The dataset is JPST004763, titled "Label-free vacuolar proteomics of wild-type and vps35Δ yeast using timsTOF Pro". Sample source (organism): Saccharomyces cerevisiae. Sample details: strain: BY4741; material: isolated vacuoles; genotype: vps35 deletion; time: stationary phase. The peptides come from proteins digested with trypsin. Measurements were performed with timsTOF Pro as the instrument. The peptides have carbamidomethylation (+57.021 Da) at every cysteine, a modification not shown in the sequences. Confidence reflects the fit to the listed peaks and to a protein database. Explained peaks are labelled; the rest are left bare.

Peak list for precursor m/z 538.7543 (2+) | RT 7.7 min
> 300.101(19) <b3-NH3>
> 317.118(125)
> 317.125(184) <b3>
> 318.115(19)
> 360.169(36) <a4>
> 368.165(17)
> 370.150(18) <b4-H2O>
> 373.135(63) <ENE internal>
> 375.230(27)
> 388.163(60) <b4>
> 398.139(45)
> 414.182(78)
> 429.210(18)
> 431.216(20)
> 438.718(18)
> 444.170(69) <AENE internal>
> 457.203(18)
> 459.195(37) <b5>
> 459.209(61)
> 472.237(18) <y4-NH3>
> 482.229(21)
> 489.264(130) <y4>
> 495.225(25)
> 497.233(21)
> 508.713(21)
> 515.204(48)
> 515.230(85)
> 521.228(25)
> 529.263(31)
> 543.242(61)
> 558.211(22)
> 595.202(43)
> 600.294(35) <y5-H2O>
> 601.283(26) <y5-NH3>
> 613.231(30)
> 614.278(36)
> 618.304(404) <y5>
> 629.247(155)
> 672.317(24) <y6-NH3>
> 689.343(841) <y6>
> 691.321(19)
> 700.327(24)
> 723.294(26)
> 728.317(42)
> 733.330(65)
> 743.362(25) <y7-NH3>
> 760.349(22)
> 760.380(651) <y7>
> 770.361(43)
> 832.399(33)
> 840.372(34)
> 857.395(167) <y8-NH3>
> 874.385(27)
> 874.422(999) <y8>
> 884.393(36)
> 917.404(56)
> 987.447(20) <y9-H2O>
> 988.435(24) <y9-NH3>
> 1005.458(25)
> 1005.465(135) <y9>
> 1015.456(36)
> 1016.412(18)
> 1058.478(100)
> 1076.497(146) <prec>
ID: AMNAAENEVK, probability 99%
Mods: none; Precursor mass error: -2.6 ppm; Explained intensity: 71%; Bond coverage: 6 of 9; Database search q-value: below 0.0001; Taxon: Saccharomyces cerevisiae